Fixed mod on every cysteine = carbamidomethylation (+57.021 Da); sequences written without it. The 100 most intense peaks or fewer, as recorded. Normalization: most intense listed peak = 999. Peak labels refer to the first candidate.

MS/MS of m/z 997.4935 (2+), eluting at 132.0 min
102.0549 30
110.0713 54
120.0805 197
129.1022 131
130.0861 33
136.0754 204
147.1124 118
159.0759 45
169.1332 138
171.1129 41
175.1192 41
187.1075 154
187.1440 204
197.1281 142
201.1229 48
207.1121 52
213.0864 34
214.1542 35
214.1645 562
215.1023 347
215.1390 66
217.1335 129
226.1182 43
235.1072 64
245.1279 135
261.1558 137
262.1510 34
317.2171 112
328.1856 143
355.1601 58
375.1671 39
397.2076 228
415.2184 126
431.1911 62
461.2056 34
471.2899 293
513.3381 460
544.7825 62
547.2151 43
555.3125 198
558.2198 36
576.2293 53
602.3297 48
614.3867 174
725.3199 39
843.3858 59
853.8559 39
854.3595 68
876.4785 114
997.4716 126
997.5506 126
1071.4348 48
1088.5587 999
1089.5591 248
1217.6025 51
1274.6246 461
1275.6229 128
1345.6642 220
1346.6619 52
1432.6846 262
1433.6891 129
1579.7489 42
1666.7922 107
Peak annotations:
147.1124  y_1
317.2171  y_3
513.3381  y_5
614.3867  y_6
876.4785  y_8
1088.5587  y_10
544.7825  y_10(2+)
1217.6025  y_11
1274.6246  y_12
1345.6642  y_13
1432.6846  y_14
1579.7489  y_15
1666.7922  y_16
215.1023  b_2
328.1856  b_3
415.2184  b_4
129.1022  y_1-18
130.0861  y_1-17
397.2076  b_4-18
187.1075  a_2
159.0759  internal SA
169.1332  internal PV-28
171.1129  internal VA
197.1281  internal PV
201.1229  internal IS
207.1121  internal SF-28
213.0864  internal PD
235.1072  internal SF
355.1601  internal AGEP
461.2056  internal FDTP
576.2293  internal PDFDT
102.0549  imm E
120.0805  imm F
1089.5591  y_10+i
1275.6229  y_12+i
1346.6619  y_13+i
1433.6891  y_14+i
Peptide matches:
1) DVISFSAGEPDFDTPVAVK, probability 0.99
PTMs: none | Precursor mass error: +2.2 ppm | Matched intensity: 67% | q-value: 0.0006 | Residues whose order the peaks leave open: D1-V2, P10-D11, F12-D13, P15-V16, A17-V18

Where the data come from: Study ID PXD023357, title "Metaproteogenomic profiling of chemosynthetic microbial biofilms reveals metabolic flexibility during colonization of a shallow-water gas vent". Metaproteogenomic study of filamentous chemosynthetic microbial biofilms at a shallow-water CO2/H2S gas vent, comparing a young biofilm (grown 4 days on glass slides) with an established filament community on rocks. One sample of each stage was analysed by label-free metaproteomics, with metagenomes used for protein identification. Enzymatic digestion was performed using trypsin.